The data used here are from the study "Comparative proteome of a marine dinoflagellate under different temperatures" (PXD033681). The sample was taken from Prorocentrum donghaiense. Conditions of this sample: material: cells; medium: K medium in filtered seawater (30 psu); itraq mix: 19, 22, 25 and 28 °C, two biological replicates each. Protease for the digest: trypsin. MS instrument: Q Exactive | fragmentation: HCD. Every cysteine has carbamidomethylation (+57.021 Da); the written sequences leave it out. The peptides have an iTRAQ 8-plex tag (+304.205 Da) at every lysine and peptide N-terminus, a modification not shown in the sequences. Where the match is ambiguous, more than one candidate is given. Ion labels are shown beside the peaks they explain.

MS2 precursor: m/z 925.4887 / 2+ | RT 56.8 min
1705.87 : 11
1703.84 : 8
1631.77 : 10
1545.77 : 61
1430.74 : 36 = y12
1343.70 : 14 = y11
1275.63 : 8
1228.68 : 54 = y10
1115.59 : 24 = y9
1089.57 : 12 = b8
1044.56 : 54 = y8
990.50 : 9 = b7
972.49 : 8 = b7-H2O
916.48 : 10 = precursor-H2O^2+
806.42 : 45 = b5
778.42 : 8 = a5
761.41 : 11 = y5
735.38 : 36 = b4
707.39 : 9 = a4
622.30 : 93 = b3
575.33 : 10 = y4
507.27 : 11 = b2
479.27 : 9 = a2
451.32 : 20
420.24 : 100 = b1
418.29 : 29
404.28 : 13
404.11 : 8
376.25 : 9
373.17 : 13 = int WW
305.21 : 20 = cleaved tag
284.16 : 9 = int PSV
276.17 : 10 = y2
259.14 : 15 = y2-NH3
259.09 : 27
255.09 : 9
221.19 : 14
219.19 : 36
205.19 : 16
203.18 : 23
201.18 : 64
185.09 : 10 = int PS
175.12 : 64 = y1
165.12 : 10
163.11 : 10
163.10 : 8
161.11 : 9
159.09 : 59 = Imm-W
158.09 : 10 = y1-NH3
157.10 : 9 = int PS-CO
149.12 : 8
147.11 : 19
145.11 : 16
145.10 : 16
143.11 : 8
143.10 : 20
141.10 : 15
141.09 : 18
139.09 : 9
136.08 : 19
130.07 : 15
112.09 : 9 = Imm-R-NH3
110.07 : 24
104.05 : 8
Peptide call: DSDLAPSVWWITR
Confidence in the match: secure
Elemental formula: C78[13C]7H128N21[15N]O24 | Monoisotopic mass: 1848.9677 Da | Precursor error: -2.6 ppm | Source protein: Uncharacterized protein (PCOR1329_LOCUS63255, A0ABN9W3Y1) | Position in protein: 6286-6298 | Precursor neutral mass: 1848.963 Da | Residues the ladder does not order: P6-S7, W10-I11